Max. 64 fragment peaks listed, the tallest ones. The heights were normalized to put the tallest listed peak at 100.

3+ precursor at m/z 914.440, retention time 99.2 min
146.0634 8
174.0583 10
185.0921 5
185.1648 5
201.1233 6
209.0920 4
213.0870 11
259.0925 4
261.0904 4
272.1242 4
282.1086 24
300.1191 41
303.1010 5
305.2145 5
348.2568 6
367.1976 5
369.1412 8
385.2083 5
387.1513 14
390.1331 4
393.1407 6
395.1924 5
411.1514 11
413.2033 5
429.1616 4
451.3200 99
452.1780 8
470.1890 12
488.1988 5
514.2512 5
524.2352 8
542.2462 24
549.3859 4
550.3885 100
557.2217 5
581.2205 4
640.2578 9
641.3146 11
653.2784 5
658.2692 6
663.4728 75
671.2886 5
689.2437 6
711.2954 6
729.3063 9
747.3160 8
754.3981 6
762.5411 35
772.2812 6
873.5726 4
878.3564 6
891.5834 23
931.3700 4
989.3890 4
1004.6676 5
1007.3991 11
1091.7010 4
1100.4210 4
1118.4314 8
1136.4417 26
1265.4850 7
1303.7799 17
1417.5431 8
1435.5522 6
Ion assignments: {"y1 +K(tmtpro)": 451.3200, "y2 +V": 550.3885, "y3 +L": 663.4728, "y4 +V": 762.5411, "y5 +E": 891.5834, "y6 +L": 1004.6676, "y7 +S": 1091.7010, "y9 +PD": 1303.7799, "b1 +(ac)-M": 174.0583, "b2 +E": 303.1010, "b6": 689.2437, "y5-H2O": 873.5726, "b7-H2O": 772.2812, "a1": 146.0634, "PS internal": 185.0921, "SL internal": 201.1233, "PD internal": 213.0870, "EE internal": 259.0925, "ME internal": 261.0904, "PSD-H2O internal": 282.1086, "PSD internal": 300.1191, "PSDS internal": 387.1513, "MEE internal": 390.1331, "PDSL internal": 413.2033, "EPSD internal": 429.1616, "PSDST internal": 488.1988, "PDSLE internal": 542.2462, "PDSLEV internal": 641.3146, "intact tag": 305.2145}
Sequence: (ac)-MEPSDSTSTAMEEPDSLEVLVK(tmtpro) (firm, 99%)
Elemental formula: C109[13C]7H190N24[15N]2O45S2
Theoretical neutral mass: 2740.2995 Da
Cleavages seen: 11 of 21
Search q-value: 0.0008
Observed mass: 2740.298 Da
Stretches of unproven order: P3-S6, T7-E13, P14-D15

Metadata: Sample origin: Rattus norvegicus. Sample conditions: material: hippocampus; time: aged (70 weeks old at start); tmt mix: ethanol gavage and water gavage rats; fraction: 6. Protein digestion was performed with trypsin. Instrument: Q Exactive HF.